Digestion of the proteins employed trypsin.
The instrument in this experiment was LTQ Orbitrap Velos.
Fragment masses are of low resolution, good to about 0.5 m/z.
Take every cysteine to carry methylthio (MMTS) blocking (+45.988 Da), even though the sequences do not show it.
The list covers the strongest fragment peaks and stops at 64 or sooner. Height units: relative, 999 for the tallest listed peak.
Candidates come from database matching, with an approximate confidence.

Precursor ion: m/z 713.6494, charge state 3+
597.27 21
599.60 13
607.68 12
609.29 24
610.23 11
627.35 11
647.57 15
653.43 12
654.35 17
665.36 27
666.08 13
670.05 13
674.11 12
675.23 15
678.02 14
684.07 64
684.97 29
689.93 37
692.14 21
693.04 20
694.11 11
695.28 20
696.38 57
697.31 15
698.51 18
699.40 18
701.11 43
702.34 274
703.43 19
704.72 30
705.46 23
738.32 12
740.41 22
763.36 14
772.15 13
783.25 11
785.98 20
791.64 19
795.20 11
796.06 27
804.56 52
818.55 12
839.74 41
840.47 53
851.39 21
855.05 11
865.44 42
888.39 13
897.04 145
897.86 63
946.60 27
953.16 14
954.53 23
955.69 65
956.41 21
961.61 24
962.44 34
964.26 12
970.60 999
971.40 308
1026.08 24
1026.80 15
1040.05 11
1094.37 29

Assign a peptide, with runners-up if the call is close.
AQFNAQIHEFNEICWDK, very high, 98%

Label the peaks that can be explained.
970.60 y15^2; 897.04 y14^2; 804.56 y12^2; 740.41 y11^2; 597.27 y4

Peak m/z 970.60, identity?
m/z 970.60 is identified as y15^2, representing the last 15 residues (FNAQIHEFNEICWDK), charge 2+.